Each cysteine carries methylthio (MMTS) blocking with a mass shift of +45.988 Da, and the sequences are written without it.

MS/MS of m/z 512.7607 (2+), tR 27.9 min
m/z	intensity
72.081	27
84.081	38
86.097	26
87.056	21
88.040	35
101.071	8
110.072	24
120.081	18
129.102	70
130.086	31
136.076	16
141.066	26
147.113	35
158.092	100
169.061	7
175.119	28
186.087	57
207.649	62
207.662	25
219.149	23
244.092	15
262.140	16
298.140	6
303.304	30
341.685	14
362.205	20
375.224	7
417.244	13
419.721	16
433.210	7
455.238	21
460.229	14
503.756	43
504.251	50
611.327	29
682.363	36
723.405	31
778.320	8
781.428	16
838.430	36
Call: NADGYKLDK via the M+1 peak
Est. probability: 90%
Molecular formula: C44H70N12O16
Calculated monoisotopic mass: 1022.5033 Da
Intensity explained: 53%
Bond coverage: 6 of 8
Neutral mass: 1023.507 Da (M+1 peak)
Stretches of unproven order: G4-K6
What each peak is:
72.081	27	unknown
84.081	38	immonium K-NH3
86.097	26	immonium L/I
87.056	21	a1
88.040	35	immonium D
101.071	8	unknown
110.072	24	unknown
120.081	18	unknown
129.102	70	y1-H2O
130.086	31	y1-NH3
136.076	16	immonium Y
141.066	26	unknown
147.113	35	y1
158.092	100	a2
169.061	7	b2-NH3
175.119	28	unknown
186.087	57	b2
207.649	62	unknown
207.662	25	unknown
219.149	23	unknown
244.092	15	unknown
262.140	16	y2
298.140	6	unknown
303.304	30	unknown
341.685	14	unknown
362.205	20	y6 2+
375.224	7	y3
417.244	13	unknown
419.721	16	y7 2+
433.210	7	unknown
455.238	21	y8 2+
460.229	14	unknown
503.756	43	unknown
504.251	50	unknown
611.327	29	unknown
682.363	36	unknown
723.405	31	y6
778.320	8	unknown
781.428	16	unknown
838.430	36	y7
Probably co-isolated: QDVAGHIER, charge 2, m/z 512.76; its peaks: y1 175.12, b2 244.09, y3 417.24, y5 611.33, y6 682.36, y7 781.43

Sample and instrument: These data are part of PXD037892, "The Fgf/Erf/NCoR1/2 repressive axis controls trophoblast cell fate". The sample was taken from Mus musculus. Anti-FLAG M2 co-immunoprecipitation from nuclear extracts of Tbl1x-3xFlag trophoblast stem cells; on-bead trypsin/LysC digestion; nano RSLC coupled to Orbitrap Fusion Lumos or Q Exactive HF. Conditions of this sample: strain: TSGFP trophoblast stem cell line; material: trophoblast stem cells; genotype: Tbl1x-3xFlag overexpression; treatment: PD0325901; dose: 3 µM; extract: anti-FLAG co-immunoprecipitation of nuclear extract, on-bead digest; method: Q Exactive HF. The sample was digested using trypsin. Fragmented by HCD.